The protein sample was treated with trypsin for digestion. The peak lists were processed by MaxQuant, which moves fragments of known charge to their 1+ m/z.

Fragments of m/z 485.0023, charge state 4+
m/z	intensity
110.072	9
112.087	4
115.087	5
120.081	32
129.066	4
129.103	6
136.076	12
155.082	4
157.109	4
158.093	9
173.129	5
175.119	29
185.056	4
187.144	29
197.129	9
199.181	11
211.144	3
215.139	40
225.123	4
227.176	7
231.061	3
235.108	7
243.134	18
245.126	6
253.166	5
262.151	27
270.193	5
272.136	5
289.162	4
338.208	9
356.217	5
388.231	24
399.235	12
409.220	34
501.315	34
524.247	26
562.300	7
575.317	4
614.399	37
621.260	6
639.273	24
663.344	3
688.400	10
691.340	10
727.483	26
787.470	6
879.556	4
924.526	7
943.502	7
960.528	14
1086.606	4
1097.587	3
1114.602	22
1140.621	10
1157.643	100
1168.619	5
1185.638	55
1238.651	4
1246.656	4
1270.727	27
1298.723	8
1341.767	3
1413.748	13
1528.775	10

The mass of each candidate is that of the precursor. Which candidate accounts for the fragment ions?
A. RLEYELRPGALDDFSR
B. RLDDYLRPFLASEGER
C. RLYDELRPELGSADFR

Select A (RLEYELRPGALDDFSR). Number of matched b and y ions: 16 for A, 2 for B and 2 for C.

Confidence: 99%
Peak identities: 1157.643 -> a10 | 1185.638 -> b10 | 215.139 -> internal LE-CO | 409.220 -> y3 | 120.081 -> immonium F | 175.119 -> y1 | 262.151 -> y2 | 1270.727 -> a11 | 524.247 -> y4 | 639.273 -> y5 | 1114.602 -> b9 | 243.134 -> internal LE | 960.528 -> b7 | 1413.748 -> b12 | 399.235 -> b3 | 136.076 -> immonium Y | 1528.775 -> b13 | 691.340 -> b5 | 158.093 -> y1-NH3 | 1298.723 -> b11 | 235.108 -> internal FS | 943.502 -> b7-NH3 | 562.300 -> b4 | 245.126 -> y2-NH3 | 621.260 -> y5-H2O | 270.193 -> b2 | 253.166 -> b2-NH3 | 1168.619 -> b10-NH3 | 225.123 -> internal LE-H2O | 112.087 -> immonium R-NH3 | 157.109 -> y1-H2O | 1086.606 -> a9 | 1246.656 -> y11 | 155.082 -> internal PG | 129.066 -> internal GA | 231.061 -> internal DD | 663.344 -> a5